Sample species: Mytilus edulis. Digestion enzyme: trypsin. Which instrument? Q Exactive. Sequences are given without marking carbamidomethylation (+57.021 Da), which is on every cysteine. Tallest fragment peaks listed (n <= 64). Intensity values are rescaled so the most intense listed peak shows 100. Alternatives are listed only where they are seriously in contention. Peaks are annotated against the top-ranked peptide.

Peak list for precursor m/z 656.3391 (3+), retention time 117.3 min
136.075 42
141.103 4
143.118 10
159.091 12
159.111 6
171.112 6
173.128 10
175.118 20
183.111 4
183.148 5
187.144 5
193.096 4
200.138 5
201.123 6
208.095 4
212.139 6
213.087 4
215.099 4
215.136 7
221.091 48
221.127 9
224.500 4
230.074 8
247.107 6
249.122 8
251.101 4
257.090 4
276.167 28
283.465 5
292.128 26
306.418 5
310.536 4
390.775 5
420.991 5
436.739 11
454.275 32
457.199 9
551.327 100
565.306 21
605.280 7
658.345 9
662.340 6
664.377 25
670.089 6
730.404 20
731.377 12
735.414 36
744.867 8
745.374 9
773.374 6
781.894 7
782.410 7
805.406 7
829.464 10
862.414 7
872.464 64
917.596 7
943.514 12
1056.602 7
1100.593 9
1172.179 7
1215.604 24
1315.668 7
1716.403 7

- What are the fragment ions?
  y1 +R	175.118
y5	565.306
y6 +V	664.377
y7 +A	735.414
y8 +H	872.464
y8++	436.739
y10 +EV	1100.593
y11 +D	1215.604
y13++ +FV	731.377
y14++ +T	781.894
b2 +YG	221.091
b3 +A	292.128
y14-NH3++	773.374
a2	193.096
AV-CO internal	143.118
AV internal	171.112
LT-CO internal	187.144
LT internal	215.136
TF-CO internal	221.127
TF internal	249.122
immonium Y	136.075

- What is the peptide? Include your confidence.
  {"YGALTFVDEVHAVGLYGR": "99%"}

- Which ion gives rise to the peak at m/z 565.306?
  The peak at m/z 565.306 comes from y5, that is, the last 5 residues (GLYGR), charge 1+.

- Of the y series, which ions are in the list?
  y1, y5, y6, y7, y8, y10, y11, y13 and y14.

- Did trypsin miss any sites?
  Zero.

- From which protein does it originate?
  5-aminolevulinate synthase (MEDL_19875, A0A8S3RG06), residues 362 to 379; number of other genes with the same peptide: 1.